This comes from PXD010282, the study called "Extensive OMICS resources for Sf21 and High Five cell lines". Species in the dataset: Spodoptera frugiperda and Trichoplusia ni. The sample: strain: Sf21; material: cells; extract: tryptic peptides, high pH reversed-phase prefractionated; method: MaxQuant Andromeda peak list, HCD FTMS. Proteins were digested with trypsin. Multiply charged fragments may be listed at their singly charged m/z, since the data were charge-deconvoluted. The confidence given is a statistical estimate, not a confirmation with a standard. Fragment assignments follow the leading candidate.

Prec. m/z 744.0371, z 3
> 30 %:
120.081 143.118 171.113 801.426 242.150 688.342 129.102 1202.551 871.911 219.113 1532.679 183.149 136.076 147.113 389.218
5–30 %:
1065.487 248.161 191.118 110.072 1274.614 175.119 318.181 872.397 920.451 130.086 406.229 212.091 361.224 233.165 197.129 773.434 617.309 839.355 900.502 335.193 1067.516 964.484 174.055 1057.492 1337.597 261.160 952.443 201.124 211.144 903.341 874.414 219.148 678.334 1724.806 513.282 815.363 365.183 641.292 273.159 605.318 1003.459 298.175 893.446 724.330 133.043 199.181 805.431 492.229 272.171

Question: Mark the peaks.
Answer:
110.07,immonium H
120.08,immonium F
129.10,y1-H2O
130.09,y1-NH3
143.12,a2
147.11,y1
171.11,b2
183.15,int. PI-CO
191.12,int. AF-CO
197.13,int. VP
201.12,int. IS
211.14,int. PI
219.11,int. AF
242.15,b3
248.16,y2
298.18,int. PIS
318.18,int. VAF
335.19,y3
361.22,a4
389.22,b4
406.23,y4
678.33,int. PISGWH
871.91,y16^2+
893.45,y8
1065.49,y10
1202.55,y11
1532.68,y14
1724.81,y16-H2O

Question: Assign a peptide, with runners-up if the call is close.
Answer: AVAFVPISGWHGDNMLEASTK (prob. 99%)

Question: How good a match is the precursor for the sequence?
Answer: The mass error is +0.3 ppm, as the calculated m/z is 744.0369.

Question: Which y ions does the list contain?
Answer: y1, y2, y3, y4, y8, y10, y11, y14 and y16.